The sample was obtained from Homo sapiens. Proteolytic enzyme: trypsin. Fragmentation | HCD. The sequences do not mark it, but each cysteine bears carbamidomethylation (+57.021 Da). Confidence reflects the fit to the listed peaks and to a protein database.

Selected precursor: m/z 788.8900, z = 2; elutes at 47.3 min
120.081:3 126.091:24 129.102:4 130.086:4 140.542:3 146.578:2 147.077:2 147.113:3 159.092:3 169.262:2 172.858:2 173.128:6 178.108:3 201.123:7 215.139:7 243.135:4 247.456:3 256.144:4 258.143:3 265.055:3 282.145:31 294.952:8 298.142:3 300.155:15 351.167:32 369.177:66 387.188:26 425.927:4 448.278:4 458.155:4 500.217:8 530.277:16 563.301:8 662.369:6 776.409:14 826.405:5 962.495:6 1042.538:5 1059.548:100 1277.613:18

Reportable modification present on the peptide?
Yes, this peptide carries acetylation on the N-terminus.

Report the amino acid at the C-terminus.
Lysine, K.

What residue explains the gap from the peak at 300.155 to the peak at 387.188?
The match is serine (S): gap 87.033, residue mass 87.032.

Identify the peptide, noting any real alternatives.
[Acetyl]-EKSMPWNVDTLSK (98%)

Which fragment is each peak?
y9 = 1059.55, b3-H2O = 369.18, b2-H2O = 282.15, b3 = 387.19, y11 = 1277.61, y9²⁺ = 530.28, b2 = 300.16, y7 = 776.41, y5 = 563.30, b4-H2O = 500.22, internal-LS = 201.12, internal-TL = 215.14, y8 = 962.50, y6 = 662.37, internal-LS-CO = 173.13, y9-NH3 = 1042.54, y4 = 448.28, y1-H2O = 129.10, y1-NH3 = 130.09, imm W = 159.09, y1 = 147.11

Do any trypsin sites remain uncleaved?
Yes: after K2 (1 in all).

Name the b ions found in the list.
b2 and b3.

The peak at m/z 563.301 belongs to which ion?
The peak at m/z 563.301 belongs to y5, i.e. the last 5 residues (DTLSK), charge 1+.